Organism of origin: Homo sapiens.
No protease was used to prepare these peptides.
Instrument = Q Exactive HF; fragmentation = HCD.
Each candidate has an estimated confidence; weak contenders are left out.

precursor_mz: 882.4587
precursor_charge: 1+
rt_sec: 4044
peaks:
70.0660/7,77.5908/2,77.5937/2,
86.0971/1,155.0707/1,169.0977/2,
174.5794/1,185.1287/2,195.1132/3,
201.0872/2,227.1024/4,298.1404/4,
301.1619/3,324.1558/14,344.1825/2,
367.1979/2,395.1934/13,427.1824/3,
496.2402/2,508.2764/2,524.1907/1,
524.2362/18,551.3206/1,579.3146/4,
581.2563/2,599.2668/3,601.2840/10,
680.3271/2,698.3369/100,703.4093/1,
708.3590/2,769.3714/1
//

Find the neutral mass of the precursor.
881.451 Da, obtained as 1 × (m/z − 1.00728).

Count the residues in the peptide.
It has 9 residues.

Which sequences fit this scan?
IAPPEAEGV
Estimated probability: 99%

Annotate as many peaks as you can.
70.0660 imm P | 86.0971 imm L/I | 169.0977 int. AP | 185.1287 b2 | 195.1132 int. PP | 201.0872 int. EA | 227.1024 int. PE | 298.1404 int. PEA | 324.1558 int. PPE | 395.1934 int. APPE | 427.1824 int. PEAE | 508.2764 b5 | 524.2362 int. PPEAE | 551.3206 a6 | 579.3146 b6 | 581.2563 int. PPEAEG | 601.2840 y6 | 680.3271 y7-H2O | 698.3369 y7 | 708.3590 b7 | 769.3714 y8